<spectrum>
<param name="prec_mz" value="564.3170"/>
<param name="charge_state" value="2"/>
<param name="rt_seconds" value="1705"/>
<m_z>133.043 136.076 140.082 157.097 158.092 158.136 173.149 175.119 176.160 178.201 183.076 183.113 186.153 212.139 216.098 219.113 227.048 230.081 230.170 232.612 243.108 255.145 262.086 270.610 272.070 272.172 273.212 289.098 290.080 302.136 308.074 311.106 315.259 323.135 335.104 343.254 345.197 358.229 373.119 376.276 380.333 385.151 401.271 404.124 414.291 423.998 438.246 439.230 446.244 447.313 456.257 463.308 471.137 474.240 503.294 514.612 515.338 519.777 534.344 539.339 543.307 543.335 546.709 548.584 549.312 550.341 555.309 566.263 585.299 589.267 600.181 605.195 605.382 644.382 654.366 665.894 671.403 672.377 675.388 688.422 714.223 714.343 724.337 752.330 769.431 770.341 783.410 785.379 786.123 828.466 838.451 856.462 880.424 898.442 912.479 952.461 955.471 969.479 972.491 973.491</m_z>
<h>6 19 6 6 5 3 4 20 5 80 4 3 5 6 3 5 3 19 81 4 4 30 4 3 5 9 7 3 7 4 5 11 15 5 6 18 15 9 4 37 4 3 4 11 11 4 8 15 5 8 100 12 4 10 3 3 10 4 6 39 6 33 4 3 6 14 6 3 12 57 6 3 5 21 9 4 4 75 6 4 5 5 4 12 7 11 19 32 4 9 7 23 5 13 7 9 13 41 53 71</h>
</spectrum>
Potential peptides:
- [+229.1629]-IAEEPSPR (prob. 0.99)
Mods: a TMT 6/10/11-plex tag on the N-terminus | Formula: C46[13C]4H83N12[15N]O16 | Precursor error: +0.8 ppm | Explained intensity: 41% | Backbone bonds with an ion: 7 of 7 | Source protein: SH3 domain-binding protein 2 (Sh3bp2, Q06649) | Residues: 361-368 | Taxon: Mus musculus
Matched peaks:
175.119	y1
272.172	y2
456.257	y4
585.299	y5
714.343	y6
785.379	y7
343.254	b1
414.291	b2
543.335	b3
672.377	b4
769.431	b5
856.462	b6
158.092	y1-NH3
255.145	y2-NH3
438.246	y4-H2O
439.230	y4-NH3
654.366	b4-H2O
838.451	b6-H2O
315.259	a1
515.338	a3
644.382	a4
828.466	a6
555.309	p-H2O 2+
230.170	whole tag

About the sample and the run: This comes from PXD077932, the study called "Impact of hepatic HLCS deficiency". The specimen is from Mus musculus. Experimental condition: run type: fraction series; material: liver; genotype: Hlcs floxed; time: 24 h fasted; tmt mix: eGFP-injected control and iCre-injected Hlcs liver knockout; fraction: 7. Protein cleavage by trypsin. Setup: Orbitrap Fusion Lumos, HCD.